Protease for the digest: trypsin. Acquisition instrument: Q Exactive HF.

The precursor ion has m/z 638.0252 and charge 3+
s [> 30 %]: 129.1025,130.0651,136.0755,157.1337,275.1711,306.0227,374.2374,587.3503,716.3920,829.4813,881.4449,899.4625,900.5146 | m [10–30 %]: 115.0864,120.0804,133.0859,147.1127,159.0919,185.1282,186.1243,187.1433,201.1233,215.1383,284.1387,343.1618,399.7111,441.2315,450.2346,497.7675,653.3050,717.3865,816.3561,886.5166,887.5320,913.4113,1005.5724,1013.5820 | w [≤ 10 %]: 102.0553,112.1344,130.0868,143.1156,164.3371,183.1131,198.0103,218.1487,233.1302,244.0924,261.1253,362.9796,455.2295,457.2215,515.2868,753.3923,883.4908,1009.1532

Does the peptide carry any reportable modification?
No, none to report.

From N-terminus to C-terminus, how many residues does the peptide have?
Length: 18 residues.

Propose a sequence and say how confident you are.
LGKSEPWTLALENVVGAK, secure

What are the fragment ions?
E immonium at 102.06 | y1-18 at 129.10 | y1-17 at 130.09 | a2 at 143.12 | y1 at 147.11 | int. LA-28 at 157.13 | W immonium at 159.09 | int. LA at 185.13 | int. GK at 186.12 | int. TL-28 at 187.14 | y2-17 at 201.12 | int. TL at 215.14 | y2 at 218.15 | int. EN at 244.09 | y3 at 275.17 | int. PW at 284.14 | int. ENV at 343.16 | y4 at 374.24 | b7(2+) at 399.71 | b8-18(2+) at 441.23 | b8(2+) at 450.23 | b9-18(2+) at 497.77 | b5 at 515.29 | y6 at 587.35 | y7 at 716.39 | y8 at 829.48 | b8-18 at 881.44 | b8 at 899.46 | y9 at 900.51

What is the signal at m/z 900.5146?
m/z 900.5146 is assigned as y9, that is, the last 9 residues (ALENVVGAK), charge 1+.

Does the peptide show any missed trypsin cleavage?
No cut occurred after K3, so the count is 1.